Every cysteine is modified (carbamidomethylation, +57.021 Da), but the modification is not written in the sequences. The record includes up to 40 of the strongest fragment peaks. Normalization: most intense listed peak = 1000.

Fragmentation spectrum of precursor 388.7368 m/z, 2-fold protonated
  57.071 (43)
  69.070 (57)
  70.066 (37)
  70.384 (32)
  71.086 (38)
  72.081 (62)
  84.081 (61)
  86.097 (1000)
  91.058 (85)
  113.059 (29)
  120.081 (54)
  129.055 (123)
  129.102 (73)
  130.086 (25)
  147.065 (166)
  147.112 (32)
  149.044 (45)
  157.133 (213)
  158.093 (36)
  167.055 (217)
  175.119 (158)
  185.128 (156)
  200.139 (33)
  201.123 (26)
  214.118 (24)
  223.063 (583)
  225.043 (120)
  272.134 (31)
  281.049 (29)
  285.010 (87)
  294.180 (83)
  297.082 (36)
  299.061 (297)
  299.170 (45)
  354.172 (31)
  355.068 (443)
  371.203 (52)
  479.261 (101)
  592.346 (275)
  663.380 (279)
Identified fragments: 86.097: imm(L/I) | 663.380: y6 | 592.346: y5 | 157.133: a2 | 185.128: b2 | 479.261: y4 | 294.180: y2 | 129.102: y1-18 | 84.081: imm(K-17) | 120.081: imm(F) | 299.170: internal LGQ | 147.112: y1 | 130.086: y1-17
Peptide call: IALGQFK (98%)
Molecular formula: C37H61N9O9
Calculated monoisotopic mass: 775.4592 Da
Precursor error: -0.2 ppm
Explained intensity: 45%
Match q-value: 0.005
From protein: Translation initiation factor IF-2 (infB, A5FJF9)
Protein positions: 747-753
Precursor neutral mass: 775.459 Da
Order taken from the database: G4-Q5

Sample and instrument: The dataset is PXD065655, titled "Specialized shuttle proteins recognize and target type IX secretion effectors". Material from Flavobacterium johnsoniae was analysed. Sample details: strain: CJ1827 (streptomycin-resistant derivative of ATCC 17061); material: cell lysate; medium: Casitone Yeast Extract (CYE); extract: anti-GFP co-immunoprecipitation after DSSO cross-linking. The enzyme used for digestion was trypsin. Note that the instrument was Q Exactive Plus. Fragment peaks have been charge-reduced to 1+ wherever their charge could be determined.